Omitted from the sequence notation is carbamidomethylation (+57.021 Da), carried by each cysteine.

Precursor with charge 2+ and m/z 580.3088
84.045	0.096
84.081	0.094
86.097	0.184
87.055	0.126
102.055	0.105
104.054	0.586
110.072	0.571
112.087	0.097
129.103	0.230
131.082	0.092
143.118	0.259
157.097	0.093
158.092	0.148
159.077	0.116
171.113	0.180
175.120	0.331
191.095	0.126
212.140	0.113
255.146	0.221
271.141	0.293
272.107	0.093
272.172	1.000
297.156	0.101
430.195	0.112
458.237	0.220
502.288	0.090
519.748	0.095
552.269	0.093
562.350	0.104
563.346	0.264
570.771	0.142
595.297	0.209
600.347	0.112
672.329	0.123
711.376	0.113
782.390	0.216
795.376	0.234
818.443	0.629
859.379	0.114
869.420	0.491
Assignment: VGNAPPAYDKK
Estimated probability: 90%
Mods: none | Formula: C52H82N14O16 | Intensity explained: 17% | Bonds covered: 3 of 10 | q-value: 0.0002 | Source protein: LytR/CpsA/Psr regulator C-terminal domain-containing protein (SRIMR7_18390, A0ABY3Z1D5) | Organism: Streptomyces rimosus | Residues the ladder does not order: V1-G2, P5-K11
Assigned peaks:
818.443,y7
157.097,b2
271.141,b3
129.103,a2
84.081,immonium K-NH3
87.055,immonium N

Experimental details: The sample was taken from Streptomyces rimosus subsp. rimosus. Recorded for this sample: material: cells. Proteolysis: trypsin. Recorded on Q Exactive HF. Peaks come from MaxQuant's processed lists, in which most multiply charged fragments are given as 1+.